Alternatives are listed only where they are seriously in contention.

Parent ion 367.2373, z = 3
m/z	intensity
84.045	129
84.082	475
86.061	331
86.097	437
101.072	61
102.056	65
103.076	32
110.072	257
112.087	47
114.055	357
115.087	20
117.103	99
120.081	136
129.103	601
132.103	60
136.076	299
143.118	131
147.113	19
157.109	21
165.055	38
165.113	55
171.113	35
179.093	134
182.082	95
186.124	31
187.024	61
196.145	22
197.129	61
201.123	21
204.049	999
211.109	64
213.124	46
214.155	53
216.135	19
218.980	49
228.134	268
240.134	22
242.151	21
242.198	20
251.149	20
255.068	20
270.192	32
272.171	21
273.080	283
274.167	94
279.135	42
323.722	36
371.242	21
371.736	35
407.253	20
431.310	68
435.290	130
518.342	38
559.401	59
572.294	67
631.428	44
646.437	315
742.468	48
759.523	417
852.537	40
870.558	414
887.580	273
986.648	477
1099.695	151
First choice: [Acetyl]-AVQISKKRK
Estimated probability: 99%
Close rivals: n/a
Modified residues: acetylation on the N-terminus; Molecular formula: C48H90N16O13; Precursor error: +2.5 ppm; Bonds covered: 7 of 8; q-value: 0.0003; From protein: Small ribosomal subunit protein uS3 (RPS3, P23396); Position in protein: 2-10; Precursor neutral mass: 1098.690 Da
Matched peaks: {"y1": 147.113, "y3": 431.310, "y4": 559.401, "y5": 646.437, "y5++": 323.722, "y6": 759.523, "y7": 887.580, "y8": 986.648, "b1": 114.055, "b2": 213.124, "y1-H2O": 129.103, "y7-NH3": 870.558, "y7-H2O++": 435.290, "a1": 86.061, "parent": 1099.695, "imm(Q-NH3)": 84.045, "imm(K-NH3)": 84.082, "imm(L/I)": 86.097, "imm(Q)": 101.072, "imm(R-NH3)": 112.087}

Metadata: Species of origin: Homo sapiens. The sample: extract: MHC class I immunoprecipitated peptides. The peptides were measured without protease digestion. Instrument used: orbitrap.